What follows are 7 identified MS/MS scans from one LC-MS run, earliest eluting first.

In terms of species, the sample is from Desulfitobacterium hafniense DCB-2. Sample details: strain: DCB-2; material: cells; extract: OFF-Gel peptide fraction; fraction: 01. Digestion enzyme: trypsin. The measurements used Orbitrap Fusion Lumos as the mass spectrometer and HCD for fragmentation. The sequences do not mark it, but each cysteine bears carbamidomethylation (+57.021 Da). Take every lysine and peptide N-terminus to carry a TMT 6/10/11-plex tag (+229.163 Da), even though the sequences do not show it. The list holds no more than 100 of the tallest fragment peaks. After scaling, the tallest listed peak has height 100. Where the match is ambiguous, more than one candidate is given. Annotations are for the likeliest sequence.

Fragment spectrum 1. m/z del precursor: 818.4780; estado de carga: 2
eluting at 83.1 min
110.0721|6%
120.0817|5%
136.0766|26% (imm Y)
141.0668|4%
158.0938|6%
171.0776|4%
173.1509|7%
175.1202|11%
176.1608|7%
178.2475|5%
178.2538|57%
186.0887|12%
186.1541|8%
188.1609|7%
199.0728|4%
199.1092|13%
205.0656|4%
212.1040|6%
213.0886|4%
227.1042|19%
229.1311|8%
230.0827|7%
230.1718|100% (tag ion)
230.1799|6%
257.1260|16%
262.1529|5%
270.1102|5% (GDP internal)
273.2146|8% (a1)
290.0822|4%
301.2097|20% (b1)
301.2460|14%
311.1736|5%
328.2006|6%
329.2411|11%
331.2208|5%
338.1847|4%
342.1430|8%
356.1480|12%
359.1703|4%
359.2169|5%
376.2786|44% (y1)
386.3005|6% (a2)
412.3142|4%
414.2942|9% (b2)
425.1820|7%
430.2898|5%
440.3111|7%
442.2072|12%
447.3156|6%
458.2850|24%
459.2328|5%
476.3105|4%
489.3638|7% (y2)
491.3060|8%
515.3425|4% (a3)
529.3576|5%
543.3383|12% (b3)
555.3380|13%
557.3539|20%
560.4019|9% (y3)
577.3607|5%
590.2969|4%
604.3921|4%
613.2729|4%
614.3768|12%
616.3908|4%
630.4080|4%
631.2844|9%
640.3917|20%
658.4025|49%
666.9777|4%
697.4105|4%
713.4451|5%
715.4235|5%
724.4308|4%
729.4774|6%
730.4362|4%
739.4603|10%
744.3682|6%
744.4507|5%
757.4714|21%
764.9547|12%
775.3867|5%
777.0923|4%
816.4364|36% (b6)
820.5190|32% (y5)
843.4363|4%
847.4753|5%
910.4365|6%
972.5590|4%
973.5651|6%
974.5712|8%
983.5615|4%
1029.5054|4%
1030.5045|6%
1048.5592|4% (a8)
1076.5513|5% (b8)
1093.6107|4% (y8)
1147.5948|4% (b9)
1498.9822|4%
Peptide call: AIETGDPYAIK (99%)
Error: +7.9 ppm
Explained intensity: 33%

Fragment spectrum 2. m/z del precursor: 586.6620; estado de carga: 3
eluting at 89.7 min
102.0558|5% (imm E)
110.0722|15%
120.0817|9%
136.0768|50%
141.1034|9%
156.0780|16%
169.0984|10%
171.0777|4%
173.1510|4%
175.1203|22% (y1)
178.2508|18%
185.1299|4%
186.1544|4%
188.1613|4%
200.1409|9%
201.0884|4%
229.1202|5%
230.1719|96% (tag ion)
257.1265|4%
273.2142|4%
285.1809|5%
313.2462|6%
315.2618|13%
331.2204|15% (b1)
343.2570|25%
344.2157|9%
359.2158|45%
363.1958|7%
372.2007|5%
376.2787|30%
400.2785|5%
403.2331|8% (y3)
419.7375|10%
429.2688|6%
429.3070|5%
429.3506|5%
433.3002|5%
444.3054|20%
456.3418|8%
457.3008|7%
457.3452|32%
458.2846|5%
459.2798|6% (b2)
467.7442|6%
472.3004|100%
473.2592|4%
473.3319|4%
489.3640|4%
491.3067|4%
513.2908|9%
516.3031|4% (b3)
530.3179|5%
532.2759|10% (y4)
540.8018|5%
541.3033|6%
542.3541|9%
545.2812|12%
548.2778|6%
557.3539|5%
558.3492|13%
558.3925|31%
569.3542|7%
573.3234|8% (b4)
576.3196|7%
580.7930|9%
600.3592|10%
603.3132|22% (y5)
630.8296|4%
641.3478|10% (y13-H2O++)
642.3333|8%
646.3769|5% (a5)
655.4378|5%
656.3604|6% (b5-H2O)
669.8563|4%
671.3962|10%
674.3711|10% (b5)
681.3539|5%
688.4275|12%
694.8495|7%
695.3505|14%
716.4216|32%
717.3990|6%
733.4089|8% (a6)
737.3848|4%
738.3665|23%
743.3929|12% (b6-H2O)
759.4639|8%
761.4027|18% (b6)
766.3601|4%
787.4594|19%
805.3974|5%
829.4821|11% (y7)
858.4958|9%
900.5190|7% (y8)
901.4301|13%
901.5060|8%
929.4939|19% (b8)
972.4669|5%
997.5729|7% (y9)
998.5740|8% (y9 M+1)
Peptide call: TQGGTSPALLAELDR (99%)
Error: +6.8 ppm
Explained intensity: 26%

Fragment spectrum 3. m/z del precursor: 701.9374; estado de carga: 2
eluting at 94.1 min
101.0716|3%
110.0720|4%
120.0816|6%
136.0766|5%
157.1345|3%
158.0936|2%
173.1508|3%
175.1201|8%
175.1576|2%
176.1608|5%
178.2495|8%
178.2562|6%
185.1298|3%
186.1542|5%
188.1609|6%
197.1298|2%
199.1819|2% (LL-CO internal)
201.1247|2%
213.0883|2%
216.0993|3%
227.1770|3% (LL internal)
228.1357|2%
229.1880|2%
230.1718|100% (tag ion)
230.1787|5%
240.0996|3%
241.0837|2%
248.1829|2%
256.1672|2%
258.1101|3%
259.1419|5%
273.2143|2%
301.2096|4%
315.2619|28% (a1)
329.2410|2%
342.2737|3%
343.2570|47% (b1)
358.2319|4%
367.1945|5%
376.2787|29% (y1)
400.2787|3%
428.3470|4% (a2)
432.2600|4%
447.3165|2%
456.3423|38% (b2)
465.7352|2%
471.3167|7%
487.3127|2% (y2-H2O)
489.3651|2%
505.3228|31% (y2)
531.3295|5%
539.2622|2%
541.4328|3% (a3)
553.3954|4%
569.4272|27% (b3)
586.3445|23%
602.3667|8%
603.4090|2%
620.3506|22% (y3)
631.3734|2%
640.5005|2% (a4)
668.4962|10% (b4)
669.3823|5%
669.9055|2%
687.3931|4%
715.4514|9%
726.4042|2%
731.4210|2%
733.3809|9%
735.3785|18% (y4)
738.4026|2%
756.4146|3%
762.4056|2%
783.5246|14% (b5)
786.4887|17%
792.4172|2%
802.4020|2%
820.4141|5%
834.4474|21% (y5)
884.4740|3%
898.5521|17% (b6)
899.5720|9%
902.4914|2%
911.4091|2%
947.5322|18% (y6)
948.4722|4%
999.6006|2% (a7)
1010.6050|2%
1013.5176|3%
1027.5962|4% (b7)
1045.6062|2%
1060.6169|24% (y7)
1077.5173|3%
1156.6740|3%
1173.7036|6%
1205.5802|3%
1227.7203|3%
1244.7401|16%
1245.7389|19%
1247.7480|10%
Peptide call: ILLVDDEK (99%)
Error: +8.4 ppm
Explained intensity: 57%

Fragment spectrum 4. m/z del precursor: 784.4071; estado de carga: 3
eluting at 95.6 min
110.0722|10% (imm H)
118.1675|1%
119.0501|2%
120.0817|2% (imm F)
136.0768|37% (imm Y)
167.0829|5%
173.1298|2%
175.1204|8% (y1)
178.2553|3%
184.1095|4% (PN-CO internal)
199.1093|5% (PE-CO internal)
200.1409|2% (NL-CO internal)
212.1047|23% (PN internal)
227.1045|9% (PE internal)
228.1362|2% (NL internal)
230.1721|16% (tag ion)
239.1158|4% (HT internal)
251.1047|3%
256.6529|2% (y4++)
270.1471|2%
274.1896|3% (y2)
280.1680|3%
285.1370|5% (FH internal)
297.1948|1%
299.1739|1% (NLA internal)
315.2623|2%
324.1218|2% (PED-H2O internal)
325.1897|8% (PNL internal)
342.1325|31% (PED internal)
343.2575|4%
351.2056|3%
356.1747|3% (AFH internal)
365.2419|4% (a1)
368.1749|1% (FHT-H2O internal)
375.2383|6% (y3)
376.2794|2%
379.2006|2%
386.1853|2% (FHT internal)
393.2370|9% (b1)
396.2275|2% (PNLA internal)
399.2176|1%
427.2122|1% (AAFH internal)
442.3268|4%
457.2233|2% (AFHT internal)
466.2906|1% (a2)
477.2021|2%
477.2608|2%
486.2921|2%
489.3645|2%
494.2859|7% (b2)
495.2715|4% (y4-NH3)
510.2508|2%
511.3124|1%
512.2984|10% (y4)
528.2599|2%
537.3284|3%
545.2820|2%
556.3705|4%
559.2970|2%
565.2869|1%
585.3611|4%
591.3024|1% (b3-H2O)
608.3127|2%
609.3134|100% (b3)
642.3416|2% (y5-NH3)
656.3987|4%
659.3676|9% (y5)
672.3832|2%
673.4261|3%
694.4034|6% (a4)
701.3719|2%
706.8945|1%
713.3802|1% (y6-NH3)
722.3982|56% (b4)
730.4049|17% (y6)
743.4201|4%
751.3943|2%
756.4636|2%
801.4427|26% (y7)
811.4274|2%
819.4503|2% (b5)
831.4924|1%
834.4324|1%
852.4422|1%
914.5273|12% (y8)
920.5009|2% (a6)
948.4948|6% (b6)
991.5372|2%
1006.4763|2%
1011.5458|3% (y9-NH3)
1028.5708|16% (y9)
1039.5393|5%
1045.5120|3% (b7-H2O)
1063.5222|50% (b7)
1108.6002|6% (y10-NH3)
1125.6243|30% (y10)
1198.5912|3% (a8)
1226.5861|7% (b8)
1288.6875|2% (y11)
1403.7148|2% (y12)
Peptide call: YTDLPEDYPNLAAFHTVR (99%)
Error: +8.4 ppm
Explained intensity: 85%

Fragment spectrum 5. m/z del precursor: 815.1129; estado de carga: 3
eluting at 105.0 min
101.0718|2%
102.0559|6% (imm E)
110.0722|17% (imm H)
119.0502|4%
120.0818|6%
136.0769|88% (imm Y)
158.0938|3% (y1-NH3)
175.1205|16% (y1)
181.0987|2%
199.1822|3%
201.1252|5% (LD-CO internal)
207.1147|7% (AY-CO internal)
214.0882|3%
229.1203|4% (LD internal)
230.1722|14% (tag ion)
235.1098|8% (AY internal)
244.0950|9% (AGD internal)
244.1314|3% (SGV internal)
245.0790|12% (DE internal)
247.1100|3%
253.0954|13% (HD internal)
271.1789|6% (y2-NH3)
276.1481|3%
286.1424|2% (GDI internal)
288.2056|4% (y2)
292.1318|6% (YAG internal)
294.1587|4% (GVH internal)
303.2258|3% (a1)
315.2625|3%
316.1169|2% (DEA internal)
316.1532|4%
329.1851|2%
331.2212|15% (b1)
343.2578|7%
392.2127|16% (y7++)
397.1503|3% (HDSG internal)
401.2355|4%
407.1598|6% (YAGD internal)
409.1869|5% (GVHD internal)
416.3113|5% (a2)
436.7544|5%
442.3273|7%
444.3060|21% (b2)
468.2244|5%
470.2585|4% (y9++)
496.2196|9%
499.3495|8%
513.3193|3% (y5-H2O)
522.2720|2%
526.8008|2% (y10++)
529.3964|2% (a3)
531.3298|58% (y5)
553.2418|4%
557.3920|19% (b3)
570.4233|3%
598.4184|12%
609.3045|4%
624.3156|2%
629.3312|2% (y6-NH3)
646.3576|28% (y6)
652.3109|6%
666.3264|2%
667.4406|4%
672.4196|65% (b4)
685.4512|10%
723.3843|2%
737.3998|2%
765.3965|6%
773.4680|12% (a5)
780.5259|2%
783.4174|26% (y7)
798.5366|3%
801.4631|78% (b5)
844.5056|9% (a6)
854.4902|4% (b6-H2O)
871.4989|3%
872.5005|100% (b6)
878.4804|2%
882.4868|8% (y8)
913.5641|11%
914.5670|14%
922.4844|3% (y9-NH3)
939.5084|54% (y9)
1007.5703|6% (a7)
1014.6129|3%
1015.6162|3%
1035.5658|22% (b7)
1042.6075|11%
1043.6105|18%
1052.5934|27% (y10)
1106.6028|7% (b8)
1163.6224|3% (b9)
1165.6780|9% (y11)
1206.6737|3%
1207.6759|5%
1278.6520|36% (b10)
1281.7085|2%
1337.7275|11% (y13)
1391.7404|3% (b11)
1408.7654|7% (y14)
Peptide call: TILDEAYAGDIIGVHDSGVLR (98%)
Error: +8.6 ppm
Explained intensity: 81%

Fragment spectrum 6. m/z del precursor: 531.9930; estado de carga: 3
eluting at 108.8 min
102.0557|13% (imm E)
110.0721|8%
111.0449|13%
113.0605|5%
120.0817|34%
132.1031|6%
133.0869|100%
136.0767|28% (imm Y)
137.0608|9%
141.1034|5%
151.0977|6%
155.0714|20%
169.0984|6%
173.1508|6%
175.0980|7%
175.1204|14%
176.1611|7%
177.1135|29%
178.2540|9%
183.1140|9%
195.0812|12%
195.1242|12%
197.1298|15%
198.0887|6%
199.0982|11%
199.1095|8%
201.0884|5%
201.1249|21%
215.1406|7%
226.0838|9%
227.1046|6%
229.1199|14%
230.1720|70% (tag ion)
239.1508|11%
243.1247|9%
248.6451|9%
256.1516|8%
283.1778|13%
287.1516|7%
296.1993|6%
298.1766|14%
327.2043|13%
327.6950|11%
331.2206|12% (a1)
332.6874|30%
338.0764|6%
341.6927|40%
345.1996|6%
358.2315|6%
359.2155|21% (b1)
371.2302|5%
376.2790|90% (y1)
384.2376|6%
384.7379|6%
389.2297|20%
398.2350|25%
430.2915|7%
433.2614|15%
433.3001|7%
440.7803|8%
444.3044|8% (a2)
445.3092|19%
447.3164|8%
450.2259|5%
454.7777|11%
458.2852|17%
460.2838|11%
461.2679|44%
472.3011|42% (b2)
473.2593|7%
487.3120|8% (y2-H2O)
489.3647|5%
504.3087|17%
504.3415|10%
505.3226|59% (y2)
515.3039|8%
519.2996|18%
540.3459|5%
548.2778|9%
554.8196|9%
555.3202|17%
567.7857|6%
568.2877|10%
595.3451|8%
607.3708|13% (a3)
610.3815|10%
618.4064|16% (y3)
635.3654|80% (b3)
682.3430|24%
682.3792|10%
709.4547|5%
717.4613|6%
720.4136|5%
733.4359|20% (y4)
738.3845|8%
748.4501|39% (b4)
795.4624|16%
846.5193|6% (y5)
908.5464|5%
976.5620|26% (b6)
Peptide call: ELYILDIEK (99%)
Error: +8.8 ppm
Explained intensity: 35%

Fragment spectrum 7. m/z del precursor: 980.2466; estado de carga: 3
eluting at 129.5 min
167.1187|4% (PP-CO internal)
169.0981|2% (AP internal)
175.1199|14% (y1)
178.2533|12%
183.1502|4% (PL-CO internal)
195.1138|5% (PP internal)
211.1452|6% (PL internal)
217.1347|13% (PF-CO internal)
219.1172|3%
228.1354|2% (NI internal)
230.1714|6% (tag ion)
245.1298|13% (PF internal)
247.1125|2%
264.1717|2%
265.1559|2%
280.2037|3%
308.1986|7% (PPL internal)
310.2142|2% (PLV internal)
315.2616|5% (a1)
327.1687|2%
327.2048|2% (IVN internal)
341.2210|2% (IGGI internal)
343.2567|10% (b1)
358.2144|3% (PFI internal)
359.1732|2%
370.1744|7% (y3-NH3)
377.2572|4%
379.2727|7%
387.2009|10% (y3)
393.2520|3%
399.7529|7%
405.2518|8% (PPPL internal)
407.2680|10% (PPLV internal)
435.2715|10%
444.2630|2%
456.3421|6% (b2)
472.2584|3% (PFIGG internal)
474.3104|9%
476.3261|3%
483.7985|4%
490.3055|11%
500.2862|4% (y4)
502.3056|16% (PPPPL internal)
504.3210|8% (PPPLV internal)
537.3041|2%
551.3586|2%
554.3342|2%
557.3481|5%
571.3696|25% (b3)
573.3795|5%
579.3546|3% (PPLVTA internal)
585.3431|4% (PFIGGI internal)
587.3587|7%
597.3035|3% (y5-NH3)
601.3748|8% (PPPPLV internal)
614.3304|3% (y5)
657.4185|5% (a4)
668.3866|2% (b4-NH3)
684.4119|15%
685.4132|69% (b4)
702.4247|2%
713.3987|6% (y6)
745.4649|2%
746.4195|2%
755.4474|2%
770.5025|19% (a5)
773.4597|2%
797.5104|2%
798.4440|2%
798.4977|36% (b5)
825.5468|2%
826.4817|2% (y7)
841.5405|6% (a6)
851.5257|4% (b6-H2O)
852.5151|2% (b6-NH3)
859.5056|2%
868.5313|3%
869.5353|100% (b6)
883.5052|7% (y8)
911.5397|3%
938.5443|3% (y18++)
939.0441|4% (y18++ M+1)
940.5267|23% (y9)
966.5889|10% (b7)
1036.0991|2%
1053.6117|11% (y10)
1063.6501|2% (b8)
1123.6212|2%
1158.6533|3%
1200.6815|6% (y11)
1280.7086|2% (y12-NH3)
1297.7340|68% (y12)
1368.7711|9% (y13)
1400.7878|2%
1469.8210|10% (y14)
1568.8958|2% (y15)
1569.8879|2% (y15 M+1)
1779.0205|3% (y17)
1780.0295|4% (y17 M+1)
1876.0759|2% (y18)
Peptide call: ILDNIAPPPPLVTAPFIGGIVNLPDR (99%)
Error: +9.7 ppm
Explained intensity: 80%